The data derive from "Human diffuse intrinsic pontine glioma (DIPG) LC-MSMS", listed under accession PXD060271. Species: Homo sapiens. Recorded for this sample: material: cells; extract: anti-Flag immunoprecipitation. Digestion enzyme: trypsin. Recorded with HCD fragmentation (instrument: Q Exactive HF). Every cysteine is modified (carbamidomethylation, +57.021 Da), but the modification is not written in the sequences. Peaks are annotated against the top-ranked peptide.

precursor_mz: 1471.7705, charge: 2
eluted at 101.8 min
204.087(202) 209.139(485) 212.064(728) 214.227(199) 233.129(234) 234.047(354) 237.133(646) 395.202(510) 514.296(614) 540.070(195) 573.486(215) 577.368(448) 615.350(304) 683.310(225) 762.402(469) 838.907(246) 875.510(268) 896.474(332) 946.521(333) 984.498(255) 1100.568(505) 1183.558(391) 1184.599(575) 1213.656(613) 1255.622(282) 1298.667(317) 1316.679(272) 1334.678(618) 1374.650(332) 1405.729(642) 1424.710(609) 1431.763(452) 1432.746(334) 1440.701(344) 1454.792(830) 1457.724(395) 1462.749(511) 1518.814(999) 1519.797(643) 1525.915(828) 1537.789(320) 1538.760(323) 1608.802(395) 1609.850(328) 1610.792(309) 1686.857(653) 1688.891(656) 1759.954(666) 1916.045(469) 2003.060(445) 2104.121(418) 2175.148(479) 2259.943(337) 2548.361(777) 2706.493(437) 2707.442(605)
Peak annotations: 514.296 y4 | 615.350 y5 +T | 762.402 y6 +F | 875.510 y7 +I | 946.521 y8 +A | 1334.678 y12 | 1405.729 y13 +A | 1518.814 y14 +L | 1688.891 y16 +AV | 1759.954 y17 +A | 1916.045 y19 +GV | 2003.060 y20 +S | 2104.121 y21 +T | 2175.148 y22 +A | 2548.361 y25 +PEF | 237.133 b2 +HV | 395.202 b4 +SA | 1183.558 b12 | 1424.710 b15 +AAV | 1537.789 b16 +L | 1608.802 b17 +A | 1316.679 y12-H2O | 1519.797 b16-H2O | 209.139 a2 | 1462.749 prec-H2O^2+
Peptide: HVSAPEFATSGVAAVLAGTTEAIFTPLER, 99%
Calculated mass: 2941.5185 Da; Error: +2.7 ppm; Share of listed intensity explained: 51%; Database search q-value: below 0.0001; Protein: Mitochondrial nicotinamide adenine dinucleotide transporter SLC25A51 (SLC25A51, Q9H1U9); Position in protein: 112-140; Species: Homo sapiens; Order not fixed by the main ion series: H1-V2, S3-A4, P5-F7, G11-V12, A14-V15, G18-E21, P26-R29